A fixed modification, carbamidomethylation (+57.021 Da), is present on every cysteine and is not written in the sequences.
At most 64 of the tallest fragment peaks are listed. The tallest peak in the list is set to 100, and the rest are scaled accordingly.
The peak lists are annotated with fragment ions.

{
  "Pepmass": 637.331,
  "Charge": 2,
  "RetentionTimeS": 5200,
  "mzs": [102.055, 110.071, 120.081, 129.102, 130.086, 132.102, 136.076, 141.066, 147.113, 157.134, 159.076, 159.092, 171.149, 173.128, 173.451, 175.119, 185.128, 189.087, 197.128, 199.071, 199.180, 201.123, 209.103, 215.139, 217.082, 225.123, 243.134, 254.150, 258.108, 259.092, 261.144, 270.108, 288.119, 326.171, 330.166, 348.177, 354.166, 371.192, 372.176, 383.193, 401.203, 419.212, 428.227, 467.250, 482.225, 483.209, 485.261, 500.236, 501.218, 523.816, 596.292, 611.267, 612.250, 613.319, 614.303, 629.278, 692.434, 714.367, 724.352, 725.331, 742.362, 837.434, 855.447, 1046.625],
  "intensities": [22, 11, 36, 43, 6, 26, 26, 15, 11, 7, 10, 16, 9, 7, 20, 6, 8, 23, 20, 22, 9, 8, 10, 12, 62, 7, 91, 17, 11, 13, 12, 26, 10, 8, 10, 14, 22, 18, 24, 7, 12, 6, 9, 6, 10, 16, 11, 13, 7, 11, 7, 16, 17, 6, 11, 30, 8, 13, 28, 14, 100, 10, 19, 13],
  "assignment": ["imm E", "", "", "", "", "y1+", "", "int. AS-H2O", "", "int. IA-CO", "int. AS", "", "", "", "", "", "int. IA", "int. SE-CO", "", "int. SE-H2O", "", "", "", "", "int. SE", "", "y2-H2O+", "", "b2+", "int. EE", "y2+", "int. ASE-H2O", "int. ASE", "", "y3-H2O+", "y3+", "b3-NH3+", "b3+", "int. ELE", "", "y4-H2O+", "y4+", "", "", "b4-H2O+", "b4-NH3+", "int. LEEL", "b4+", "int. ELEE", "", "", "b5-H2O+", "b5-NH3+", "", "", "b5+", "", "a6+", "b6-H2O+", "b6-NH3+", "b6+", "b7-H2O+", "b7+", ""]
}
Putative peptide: QELEELIASEL, 0.99
Mods: none
Explained intensity: 68%
Bond coverage: 9 of 10
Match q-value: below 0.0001
From protein: Thioredoxin-like domain-containing protein (SMUL_2057, A0AA86APB3)
Protein's organism: Sulfurospirillum multivorans
Stretches of unproven order: Q1-E2

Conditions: Species listed for the study: Sulfurospirillum multivorans and Sulfurospirillum cavolei NBRC 109482. Sample conditions: material: cells; extract: crude extract, short SDS gel cleanup. Proteins were cut into peptides with trypsin. Acquisition: HCD on Orbitrap Fusion.